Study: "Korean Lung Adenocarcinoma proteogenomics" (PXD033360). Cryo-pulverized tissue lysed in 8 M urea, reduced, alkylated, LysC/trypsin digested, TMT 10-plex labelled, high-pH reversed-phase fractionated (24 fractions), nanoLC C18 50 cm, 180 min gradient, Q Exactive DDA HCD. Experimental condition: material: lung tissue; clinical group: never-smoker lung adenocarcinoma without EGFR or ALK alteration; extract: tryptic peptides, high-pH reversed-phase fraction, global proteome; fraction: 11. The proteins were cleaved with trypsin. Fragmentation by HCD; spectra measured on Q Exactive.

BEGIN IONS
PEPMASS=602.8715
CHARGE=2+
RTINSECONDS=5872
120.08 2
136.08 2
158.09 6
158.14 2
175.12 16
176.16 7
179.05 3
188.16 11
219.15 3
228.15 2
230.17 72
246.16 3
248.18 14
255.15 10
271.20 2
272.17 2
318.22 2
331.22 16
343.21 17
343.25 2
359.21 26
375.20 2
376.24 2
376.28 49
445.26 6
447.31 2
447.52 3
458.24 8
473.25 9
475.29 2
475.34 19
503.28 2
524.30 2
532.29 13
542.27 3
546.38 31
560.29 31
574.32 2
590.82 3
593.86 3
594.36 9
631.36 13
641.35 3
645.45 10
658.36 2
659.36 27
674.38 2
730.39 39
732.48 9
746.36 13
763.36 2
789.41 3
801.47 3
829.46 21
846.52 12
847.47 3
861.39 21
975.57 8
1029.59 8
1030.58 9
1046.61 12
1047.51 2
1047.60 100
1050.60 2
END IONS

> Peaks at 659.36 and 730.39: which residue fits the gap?
Peak-to-peak difference 71.03; matches alanine (A), residue mass 71.04.

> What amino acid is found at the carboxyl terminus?
Lysine, K.

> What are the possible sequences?
(+229.16)-ENSVAVK(+229.16)
Estimated confidence: confident

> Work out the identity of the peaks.
230.17 (whole tag) | 376.28 (y1) | 730.39 (b5) | 546.38 (y3) | 560.29 (b3) | 659.36 (b4) | 359.21 (b1) | 829.46 (b6) | 475.34 (y2) | 331.22 (a1) | 532.29 (a3) | 631.36 (a4) | 846.52 (y6) | 645.45 (y4) | 473.25 (b2) | 732.48 (y5) | 594.36 (prec-NH3^2) | 445.26 (a2) | 801.47 (a6) | 542.27 (b3-H2O) | 641.35 (b4-H2O) | 593.86 (prec-H2O^2)

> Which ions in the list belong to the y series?
y1, y2, y3, y4, y5 and y6.

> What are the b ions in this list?
b1, b2, b3, b4, b5 and b6.